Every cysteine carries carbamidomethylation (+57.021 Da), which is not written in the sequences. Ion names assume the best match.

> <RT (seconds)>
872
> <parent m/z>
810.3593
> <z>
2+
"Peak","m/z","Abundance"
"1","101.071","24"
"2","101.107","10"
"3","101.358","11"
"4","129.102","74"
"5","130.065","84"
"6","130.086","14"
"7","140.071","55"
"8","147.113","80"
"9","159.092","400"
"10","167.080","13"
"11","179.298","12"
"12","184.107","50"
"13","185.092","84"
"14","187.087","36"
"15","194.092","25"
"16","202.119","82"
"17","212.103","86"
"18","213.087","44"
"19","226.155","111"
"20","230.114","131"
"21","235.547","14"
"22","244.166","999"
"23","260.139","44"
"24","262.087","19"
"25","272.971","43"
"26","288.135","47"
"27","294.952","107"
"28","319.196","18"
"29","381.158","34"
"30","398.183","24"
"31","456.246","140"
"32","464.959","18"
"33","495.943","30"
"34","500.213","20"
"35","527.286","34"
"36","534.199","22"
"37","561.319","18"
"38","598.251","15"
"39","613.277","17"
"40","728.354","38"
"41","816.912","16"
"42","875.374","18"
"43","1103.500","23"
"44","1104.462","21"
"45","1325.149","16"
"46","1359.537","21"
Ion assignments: 147.113 = y1; 244.166 = y2; 456.246 = y4; 527.286 = y5; 728.354 = y7; 1103.500 = y10; 230.114 = b2; 129.102 = y1-H2O; 130.086 = y1-NH3; 226.155 = y2-H2O; 212.103 = b2-H2O; 213.087 = b2-NH3; 398.183 = b3-H2O; 500.213 = b4-NH3; 613.277 = b5-H2O; 1359.537 = b12-NH3; 101.071 = a1; 202.119 = a2; 260.139 = TW-CO internal; 262.087 = NM(+15.99) internal; 288.135 = TW internal; 101.107 = Imm-K; 159.092 = Imm-W
Shortlist: {"QTWTNNM(+15.99)SNAPDPK": "99%"}
Modifications: oxidation on M7
Molecular formula: C67H102N20O25S
Error: -0.3 ppm
Intensity explained: 77%
Bonds covered: 7 of 13
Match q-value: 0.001
Precursor neutral mass: 1618.704 Da
Residues the ladder does not order: Q1-T2, W3-T4, N5-M7, S8-N9, P11-D12

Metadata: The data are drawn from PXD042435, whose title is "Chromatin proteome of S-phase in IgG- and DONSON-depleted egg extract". Source species: Xenopus laevis. Proteins were digested with trypsin. The spectra were recorded on Orbitrap Fusion Lumos.